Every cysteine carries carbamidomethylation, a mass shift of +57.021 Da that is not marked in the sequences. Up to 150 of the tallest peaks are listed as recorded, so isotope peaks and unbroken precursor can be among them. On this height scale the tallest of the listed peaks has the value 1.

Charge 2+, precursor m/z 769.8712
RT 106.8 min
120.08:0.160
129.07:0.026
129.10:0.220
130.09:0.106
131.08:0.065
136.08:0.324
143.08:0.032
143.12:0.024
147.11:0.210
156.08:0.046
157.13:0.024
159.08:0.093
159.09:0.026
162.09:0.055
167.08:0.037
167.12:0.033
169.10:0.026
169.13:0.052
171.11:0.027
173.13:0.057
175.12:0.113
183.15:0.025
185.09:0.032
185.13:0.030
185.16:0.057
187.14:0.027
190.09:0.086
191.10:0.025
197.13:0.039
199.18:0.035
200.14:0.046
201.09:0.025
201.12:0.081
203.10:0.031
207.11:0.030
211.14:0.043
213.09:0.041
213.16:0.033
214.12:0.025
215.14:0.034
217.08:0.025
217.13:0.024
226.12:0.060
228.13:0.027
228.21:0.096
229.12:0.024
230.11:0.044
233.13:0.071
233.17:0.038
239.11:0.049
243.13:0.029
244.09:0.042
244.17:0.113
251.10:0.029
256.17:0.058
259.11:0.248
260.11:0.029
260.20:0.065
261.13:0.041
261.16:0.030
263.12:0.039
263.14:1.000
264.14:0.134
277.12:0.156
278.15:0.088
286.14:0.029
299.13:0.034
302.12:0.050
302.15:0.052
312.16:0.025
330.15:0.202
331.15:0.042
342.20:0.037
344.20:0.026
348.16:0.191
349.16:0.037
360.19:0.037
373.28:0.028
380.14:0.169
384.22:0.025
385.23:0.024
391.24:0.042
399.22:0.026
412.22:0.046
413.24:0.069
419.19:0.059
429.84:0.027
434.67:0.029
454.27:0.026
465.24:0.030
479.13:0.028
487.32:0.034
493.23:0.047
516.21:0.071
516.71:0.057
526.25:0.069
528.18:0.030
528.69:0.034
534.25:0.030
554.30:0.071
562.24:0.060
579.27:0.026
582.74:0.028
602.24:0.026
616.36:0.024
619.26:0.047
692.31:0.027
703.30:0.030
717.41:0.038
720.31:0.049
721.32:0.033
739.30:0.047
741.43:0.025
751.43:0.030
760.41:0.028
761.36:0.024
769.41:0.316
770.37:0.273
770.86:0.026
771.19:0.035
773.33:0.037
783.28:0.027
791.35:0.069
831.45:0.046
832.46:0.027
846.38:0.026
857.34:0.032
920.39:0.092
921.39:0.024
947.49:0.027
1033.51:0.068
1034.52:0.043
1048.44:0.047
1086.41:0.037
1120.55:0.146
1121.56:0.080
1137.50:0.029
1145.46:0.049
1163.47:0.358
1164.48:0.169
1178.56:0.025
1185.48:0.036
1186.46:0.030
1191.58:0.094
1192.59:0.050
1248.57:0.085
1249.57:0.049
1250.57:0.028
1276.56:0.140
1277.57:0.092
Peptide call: [+42.0106]-FSAASSDNTENLIK
P(correct): 0.90
Chemical formula: C65H103N17O26 | Theoretical neutral mass: 1537.7260 Da | Intensity explained: 26% | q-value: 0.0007 | Organism: Homo sapiens | Residues the ladder does not order: S6-D7
Marked peaks: 120.08: F immonium, 129.10: y1-H2O+, 130.09: y1-NH3+, 147.11: y1+, 162.09: a1+, 190.09: b1+, 230.11: int(SAA), 259.11: b2-H2O+, 260.11: b2-H2O+ M+1, 260.20: y2+, 277.12: b2+, 330.15: b3-H2O+, 331.15: b3-H2O+ M+1, 348.16: b3+, 349.16: b3+ M+1, 373.28: y3+, 419.19: b4+, 465.24: y8-NH3++, 487.32: y4+, 616.36: y5+, 717.41: y6+, 761.36: precursor-NH3++, 831.45: y7+, 832.46: y7+ M+1, 1033.51: y9+, 1034.52: y9+ M+1, 1120.55: y10+, 1121.56: y10+ M+1, 1191.58: y11+, 1192.59: y11+ M+1

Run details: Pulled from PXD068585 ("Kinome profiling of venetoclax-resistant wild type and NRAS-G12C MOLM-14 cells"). The sample was sourced from Homo sapiens. Conditions of this sample: strain: MOLM-14; material: cells; genotype: NRAS G12C; extract: multiplexed kinase inhibitor bead enrichment. For digestion, trypsin was used. The fragmentation method was HCD, and the measurements were made on Q Exactive HF.